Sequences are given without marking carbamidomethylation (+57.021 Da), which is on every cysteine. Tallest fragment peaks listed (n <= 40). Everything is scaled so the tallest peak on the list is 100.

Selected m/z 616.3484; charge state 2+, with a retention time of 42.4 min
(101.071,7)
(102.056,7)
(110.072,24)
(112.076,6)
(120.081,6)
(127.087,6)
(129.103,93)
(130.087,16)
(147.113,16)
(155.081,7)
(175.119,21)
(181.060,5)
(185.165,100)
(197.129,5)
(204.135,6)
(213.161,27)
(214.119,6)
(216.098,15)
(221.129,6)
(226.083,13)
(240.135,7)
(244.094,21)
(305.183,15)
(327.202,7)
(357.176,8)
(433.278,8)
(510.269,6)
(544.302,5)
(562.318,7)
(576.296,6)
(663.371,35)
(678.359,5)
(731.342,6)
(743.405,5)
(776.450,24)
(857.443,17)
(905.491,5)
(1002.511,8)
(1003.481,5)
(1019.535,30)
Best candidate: LVNELTEKTGK, almost certain, 99%
Elemental formula: C53H94N14O19
Precursor error: +0.2 ppm
Share of listed intensity explained: 77%
Protein: Kinectin (KTN1, Q86UP2)
Taxon: Homo sapiens
Residues the ladder does not order: L1-V2
Marked peaks:
- y1+, 147.113
- y2+, 204.135
- y3+, 305.183
- y4+, 433.278
- y5+, 562.318
- y6+, 663.371
- y7+, 776.450
- y8+, 905.491
- y9+, 1019.535
- y9++, 510.269
- b2+, 213.161
- b3+, 327.202
- y1-H2O+, 129.103
- y1-NH3+, 130.087
- y5-H2O+, 544.302
- y9-NH3+, 1002.511
- a2+, 185.165
- internal VN, 214.119
- internal NE-CO, 216.098
- internal NE-H2O, 226.083
- internal NE, 244.094
- internal NEL, 357.176
- immonium E, 102.056

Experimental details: The sample under study is from Homo sapiens. Sample conditions: material: peripheral blood mononuclear cells; treatment: untreated control; extract: nuclear proteins; method: Q Exactive LC-MS/MS. The digestion used trypsin. Fragmentation | HCD.